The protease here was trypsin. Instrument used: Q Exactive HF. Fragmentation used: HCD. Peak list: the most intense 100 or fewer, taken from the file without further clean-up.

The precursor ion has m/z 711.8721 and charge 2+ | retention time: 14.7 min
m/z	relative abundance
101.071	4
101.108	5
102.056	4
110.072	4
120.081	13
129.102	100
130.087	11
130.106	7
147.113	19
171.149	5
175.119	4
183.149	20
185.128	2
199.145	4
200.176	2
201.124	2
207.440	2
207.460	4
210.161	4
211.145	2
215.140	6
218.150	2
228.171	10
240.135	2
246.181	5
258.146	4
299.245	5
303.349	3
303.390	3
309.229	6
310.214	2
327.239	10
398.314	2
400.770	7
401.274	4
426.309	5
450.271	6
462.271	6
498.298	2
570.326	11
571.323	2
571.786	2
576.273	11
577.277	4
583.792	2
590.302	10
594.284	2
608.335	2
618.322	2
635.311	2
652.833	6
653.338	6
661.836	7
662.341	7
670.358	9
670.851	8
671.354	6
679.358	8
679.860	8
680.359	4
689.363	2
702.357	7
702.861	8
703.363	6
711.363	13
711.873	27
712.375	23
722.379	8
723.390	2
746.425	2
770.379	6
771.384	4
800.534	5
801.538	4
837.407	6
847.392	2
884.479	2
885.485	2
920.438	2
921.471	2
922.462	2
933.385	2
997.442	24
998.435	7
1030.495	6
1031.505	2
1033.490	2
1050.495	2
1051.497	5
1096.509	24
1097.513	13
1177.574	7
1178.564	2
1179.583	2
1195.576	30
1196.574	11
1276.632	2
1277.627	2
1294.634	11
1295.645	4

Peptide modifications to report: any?
Yes. Modification entry: carbamidomethylation on C5.

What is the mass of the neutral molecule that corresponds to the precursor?
The neutral mass is 1421.730 Da, from (m/z − 1.00728) × 2.

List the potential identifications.
#1 KVVVC(+57.02)DNGTGFVK: 0.99

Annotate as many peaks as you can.
147.11	y1
246.18	y2
450.27	y4
608.34	y6
722.38	y7
837.41	y8
997.44	y9
1096.51	y10
1195.58	y11
1294.63	y12
228.17	b2
327.24	b3
426.31	b4
1030.50	b10
1177.57	b11
1276.63	b12
129.10	y1-H2O
130.09	y1-NH3
210.16	b2-H2O
211.15	b2-NH3
309.23	b3-H2O
310.21	b3-NH3
101.11	a1
200.18	a2
299.25	a3
398.31	a4
702.86	prec-H2O++
711.87	prec++
120.08	imm F
130.11	y1-H2O iso1
703.36	prec-H2O++ iso1
712.38	prec++ iso1
1031.51	b10 iso1
1097.51	y10 iso1
1196.57	y11 iso1
1277.63	b12 iso1
1295.65	y12 iso1

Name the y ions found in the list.
y1, y2, y4, y6, y7, y8, y9, y10, y11 and y12.

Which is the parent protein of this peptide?
Actin-related protein 2 (ACTR2, P61160), residues 7 to 19.

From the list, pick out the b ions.
b2, b3, b4, b10, b11 and b12.